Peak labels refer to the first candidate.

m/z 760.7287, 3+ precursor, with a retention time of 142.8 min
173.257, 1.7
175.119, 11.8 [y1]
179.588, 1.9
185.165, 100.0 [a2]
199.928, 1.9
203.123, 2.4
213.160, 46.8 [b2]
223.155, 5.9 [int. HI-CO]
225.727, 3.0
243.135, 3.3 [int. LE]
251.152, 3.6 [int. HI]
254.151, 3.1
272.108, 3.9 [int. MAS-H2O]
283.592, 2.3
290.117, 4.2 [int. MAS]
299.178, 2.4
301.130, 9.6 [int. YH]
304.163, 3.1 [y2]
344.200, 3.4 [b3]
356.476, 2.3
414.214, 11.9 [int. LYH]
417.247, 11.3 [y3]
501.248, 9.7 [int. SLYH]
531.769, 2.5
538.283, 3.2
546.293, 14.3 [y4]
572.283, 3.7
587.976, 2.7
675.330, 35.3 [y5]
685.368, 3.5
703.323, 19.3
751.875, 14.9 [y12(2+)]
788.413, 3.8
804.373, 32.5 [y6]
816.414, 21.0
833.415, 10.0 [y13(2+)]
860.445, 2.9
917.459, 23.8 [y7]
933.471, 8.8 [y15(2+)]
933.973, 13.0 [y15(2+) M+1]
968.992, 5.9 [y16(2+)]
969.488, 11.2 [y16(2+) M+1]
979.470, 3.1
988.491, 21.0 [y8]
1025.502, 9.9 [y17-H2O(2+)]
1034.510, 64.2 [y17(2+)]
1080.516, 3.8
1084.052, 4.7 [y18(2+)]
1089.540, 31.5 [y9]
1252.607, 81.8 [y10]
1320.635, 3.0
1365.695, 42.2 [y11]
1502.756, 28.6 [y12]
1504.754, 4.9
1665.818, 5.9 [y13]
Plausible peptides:
1. LVMASLYHIYTALEEEIER (confident)
PTMs: none; Molecular formula: C103H162N24O32S; Theoretical neutral mass: 2279.1508 Da; Explained intensity: 87%; Protein: Heme oxygenase 1 (Hmox1, P14901); Location: 49-67; Order not fixed by the main ion series: S5-L6

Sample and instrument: The material is from Mus musculus. Experimental condition: strain: F9; tumor type: teratocarcinoma; extract: membrane-enriched fraction. Enzymatic digestion was performed using trypsin. The peptide ions were fragmented by HCD; the mass spectrometer was Q Exactive.